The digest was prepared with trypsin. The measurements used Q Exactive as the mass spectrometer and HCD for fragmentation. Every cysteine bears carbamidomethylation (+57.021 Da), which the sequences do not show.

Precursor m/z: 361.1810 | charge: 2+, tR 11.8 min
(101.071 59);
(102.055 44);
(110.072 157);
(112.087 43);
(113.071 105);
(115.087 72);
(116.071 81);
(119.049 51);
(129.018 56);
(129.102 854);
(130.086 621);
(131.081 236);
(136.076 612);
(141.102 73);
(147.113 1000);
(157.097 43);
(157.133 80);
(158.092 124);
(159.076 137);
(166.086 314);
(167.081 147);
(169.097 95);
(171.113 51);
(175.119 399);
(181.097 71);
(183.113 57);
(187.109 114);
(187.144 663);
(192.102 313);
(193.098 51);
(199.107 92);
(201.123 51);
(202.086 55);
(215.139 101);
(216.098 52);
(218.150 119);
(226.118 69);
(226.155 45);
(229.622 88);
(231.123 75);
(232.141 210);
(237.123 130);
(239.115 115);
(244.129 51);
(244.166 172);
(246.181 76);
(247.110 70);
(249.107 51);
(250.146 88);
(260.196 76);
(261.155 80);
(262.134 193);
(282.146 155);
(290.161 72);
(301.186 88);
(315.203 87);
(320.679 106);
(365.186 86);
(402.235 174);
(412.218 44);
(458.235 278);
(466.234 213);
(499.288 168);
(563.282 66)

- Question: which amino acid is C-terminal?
  K (lysine).

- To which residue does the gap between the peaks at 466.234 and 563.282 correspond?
  Subtraction gives 97.048, which matches the residue mass of proline (P) (97.053).

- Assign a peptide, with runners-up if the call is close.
  - ASPTM[Oxidation]AK, high

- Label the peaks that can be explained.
  129.102: y1-18
130.086: y1-17
131.081: a2
147.113: y1
159.076: b2
201.123: y2-17
218.150: y2
250.146: y5-64(2+)
282.146: y5(2+)
301.186: y3-64
365.186: y3
402.235: y4-64
466.234: y4
499.288: y5-64
563.282: y5